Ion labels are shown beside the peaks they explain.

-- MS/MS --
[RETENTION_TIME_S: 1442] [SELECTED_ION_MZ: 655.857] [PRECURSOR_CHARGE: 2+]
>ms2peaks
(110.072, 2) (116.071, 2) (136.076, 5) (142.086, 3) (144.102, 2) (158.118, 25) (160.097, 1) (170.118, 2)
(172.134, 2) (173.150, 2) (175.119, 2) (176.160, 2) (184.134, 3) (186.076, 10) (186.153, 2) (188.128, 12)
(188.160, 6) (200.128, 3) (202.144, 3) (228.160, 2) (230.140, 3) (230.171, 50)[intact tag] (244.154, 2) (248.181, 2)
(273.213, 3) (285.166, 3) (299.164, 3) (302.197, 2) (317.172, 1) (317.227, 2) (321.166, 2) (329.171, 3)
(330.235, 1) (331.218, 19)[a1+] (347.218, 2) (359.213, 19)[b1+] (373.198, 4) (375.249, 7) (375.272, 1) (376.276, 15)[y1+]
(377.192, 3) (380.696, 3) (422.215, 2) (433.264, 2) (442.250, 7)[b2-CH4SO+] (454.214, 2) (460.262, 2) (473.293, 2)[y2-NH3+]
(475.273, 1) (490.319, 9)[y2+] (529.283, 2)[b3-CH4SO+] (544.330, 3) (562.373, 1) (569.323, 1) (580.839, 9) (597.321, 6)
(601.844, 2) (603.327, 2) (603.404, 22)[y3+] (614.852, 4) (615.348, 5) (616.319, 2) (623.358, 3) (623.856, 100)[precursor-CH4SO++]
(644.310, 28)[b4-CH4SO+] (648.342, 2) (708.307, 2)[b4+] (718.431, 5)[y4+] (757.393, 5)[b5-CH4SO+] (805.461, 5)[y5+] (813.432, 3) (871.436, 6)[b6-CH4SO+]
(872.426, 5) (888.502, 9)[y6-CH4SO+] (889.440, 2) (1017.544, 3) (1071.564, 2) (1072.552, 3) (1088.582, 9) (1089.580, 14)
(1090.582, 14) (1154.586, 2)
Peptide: (tmt)-EM(ox)SDLNK(tmt) [near certain]
Chemical formula: C49[13C]8H97N11[15N]2O19S
Monoisotopic mass: 1309.6953 Da
Share of listed intensity explained: 55%
Bond coverage: 6 of 6
Source protein: N-alpha-acetyltransferase 35, NatC auxiliary subunit (Naa35, Q6PHQ8)
Residues: 639-645
Precursor neutral mass: 1309.699 Da
Order not fixed by the main ion series: none

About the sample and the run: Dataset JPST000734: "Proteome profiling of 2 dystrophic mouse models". Sample origin: Mus musculus. Proteolysis: trypsin. Data were collected with HCD fragmentation on Q Exactive.